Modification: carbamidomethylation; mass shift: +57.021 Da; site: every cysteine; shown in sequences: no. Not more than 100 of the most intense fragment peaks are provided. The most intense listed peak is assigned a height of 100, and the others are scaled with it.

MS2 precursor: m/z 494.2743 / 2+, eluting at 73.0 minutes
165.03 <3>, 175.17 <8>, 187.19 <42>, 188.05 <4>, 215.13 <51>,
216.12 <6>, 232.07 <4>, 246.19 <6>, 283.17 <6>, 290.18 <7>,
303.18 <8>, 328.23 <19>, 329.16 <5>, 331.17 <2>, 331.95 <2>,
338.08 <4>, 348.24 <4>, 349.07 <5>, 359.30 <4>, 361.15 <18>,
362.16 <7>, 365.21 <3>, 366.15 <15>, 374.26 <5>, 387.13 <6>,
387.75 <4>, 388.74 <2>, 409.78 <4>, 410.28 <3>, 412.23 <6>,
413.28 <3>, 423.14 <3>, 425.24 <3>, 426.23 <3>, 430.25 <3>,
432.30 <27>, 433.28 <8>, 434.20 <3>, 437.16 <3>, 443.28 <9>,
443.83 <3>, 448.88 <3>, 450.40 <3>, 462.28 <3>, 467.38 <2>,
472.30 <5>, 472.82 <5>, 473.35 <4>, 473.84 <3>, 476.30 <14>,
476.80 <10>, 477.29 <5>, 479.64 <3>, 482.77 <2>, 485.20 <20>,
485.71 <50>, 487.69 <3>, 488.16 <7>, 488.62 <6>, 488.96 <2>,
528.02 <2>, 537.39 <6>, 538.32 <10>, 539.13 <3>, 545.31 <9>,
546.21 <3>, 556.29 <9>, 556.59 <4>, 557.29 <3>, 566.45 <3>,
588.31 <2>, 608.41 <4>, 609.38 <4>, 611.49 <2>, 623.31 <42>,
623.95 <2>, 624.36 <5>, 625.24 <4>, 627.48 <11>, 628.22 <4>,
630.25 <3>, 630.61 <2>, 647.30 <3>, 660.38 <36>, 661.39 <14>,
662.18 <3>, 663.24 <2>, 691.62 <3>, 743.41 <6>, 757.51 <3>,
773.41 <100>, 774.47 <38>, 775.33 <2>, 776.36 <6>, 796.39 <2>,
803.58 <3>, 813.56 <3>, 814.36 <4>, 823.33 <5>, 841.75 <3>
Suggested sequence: TLIDLAADR (confidence 0.99)
PTMs: none
Theoretical neutral mass: 986.5397 Da
Error: -5.7 ppm
Share of listed intensity explained: 55%
Bond coverage: 7 of 8
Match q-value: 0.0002
Neutral mass: 986.534 Da
Interpreted peaks:
  175.17 y(1)
  187.19 a(2)
  215.13 b(2)
  290.18 y(2)
  328.23 b(3)
  361.15 y(3)
  425.24 b(4)-H2O
  432.30 y(4)
  433.28 y(4) isotope
  443.28 b(4)
  485.71 precursor-H2O++
  538.32 b(5)-H2O
  539.13 b(5)-H2O isotope
  545.31 y(5)
  546.21 y(5) isotope
  556.29 b(5)
  627.48 b(6)
  660.38 y(6)
  661.39 y(6) isotope
  773.41 y(7)
  774.47 y(7) isotope

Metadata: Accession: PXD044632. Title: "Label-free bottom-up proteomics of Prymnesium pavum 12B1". The sample derives from Prymnesium parvum. For digestion, trypsin was used. Data were collected with CID fragmentation on Orbitrap Fusion. Fragment m/z values are accurate only to about 0.5.